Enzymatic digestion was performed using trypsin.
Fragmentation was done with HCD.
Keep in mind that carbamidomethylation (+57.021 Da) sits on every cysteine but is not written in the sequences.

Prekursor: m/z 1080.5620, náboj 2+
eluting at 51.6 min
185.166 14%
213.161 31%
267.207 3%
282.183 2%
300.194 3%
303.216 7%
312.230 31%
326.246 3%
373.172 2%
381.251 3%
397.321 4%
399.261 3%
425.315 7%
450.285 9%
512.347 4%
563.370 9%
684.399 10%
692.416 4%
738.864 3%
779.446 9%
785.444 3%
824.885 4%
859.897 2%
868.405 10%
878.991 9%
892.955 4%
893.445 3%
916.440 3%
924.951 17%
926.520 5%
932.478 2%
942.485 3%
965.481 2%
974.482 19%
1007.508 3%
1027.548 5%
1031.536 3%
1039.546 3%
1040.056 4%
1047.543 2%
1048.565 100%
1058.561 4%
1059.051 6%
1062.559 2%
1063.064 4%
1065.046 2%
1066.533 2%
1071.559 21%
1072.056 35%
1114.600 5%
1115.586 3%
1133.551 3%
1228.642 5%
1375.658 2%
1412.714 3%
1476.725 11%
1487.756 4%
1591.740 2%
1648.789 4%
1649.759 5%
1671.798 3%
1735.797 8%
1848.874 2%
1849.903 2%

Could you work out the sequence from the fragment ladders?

The neutral mass calculated from the precursor m/z 1080.5620 and charge 2+ is 2159.109 Da.

y ions read from the C-terminal end; the starting point is water plus a proton (19.018):
y2 303.216: +284.198 = perhaps K + R (order unknown)
y3 450.285: +147.069 = F
y4 563.370: +113.085 = L/I
y5 692.416: +129.046 = E
y6 779.446: +87.030 = S
y7 926.520: +147.074 = F
y9 1114.600: +188.080 = perhaps G + M, or S + T (order unknown)
y10 1228.642: +114.042 = N
y11 1375.658: +147.016 = M(+15.99)
y12 1476.725: +101.067 = T
y13 1591.740: +115.015 = D
y15 1735.797: +144.057 = perhaps G + S (order unknown)
y16 1848.874: +113.077 = L/I
Last y -> MH+ (whole peptide): 311.24 = an unresolved gap

The b series goes from the N-terminus, and its starting value is a proton (1.007):
b2 213.161: +212.154 = perhaps L/I + V (order unknown)
b3 312.230: +99.069 = V
b4 425.315: +113.085 = L/I
b5 512.347: +87.032 = S
b7 684.399: +172.052 = perhaps D + G (order unknown)
b8 785.444: +101.045 = T
b9 932.478: +147.034 = M(+15.99)
b11 1133.551: +201.073 = perhaps N + S (order unknown)

b 512.347 plus y 1591.740 differs from the neutral mass plus two protons by 57.04 = G
b 1133.551 plus y 1114.600 differs from the neutral mass plus two protons by 87.03 = S
b 1133.551 plus y 926.520 differs from the neutral mass plus two protons by 101.05 = T

Combined: [212.154]VLSGDTM(ox)NSTFSELF[284.198]. These steps give only the mass of each gap. Each L may be isoleucine.

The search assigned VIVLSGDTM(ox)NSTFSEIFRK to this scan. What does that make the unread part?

The gap of 212.154 is VI, calculated 212.152.
The gap of 284.198 is RK, calculated 284.196.
Total: 2159.093 Da calculated, 2159.109 Da from the precursor.

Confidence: confident, 99%
Explained peaks: {"precursor-CH4SO^2": 1048.565, "precursor-NH3^2": 1072.056, "b3": 312.230, "b2": 213.161, "precursor-H2O^2": 1071.559, "y17^2": 974.482, "y16^2": 924.951, "a2": 185.166, "y12": 1476.725, "b7": 684.399, "y15^2": 868.405, "y3": 450.285, "y6": 779.446, "y4": 563.370, "y15": 1735.797, "b4": 425.315, "y2": 303.216, "y7": 926.520, "y10": 1228.642, "y9": 1114.600, "y14": 1648.789, "y14^2": 824.885, "b5": 512.347, "y5": 692.416, "a4": 397.321, "y16-CH4SO^2": 892.955, "y12^2": 738.864, "internal VLS": 300.194, "y17-CH4SO^2": 942.485, "y16-NH3^2": 916.440, "y15-CH4SO": 1671.798, "b11": 1133.551, "b18^2": 1007.508, "b8": 785.444, "internal IVL": 326.246, "y15-NH3^2": 859.897, "y13": 1591.740, "internal LSGD": 373.172, "internal VLS-H2O": 282.183, "y11": 1375.658, "y16": 1848.874, "b9": 932.478, "y17-H2O^2": 965.481}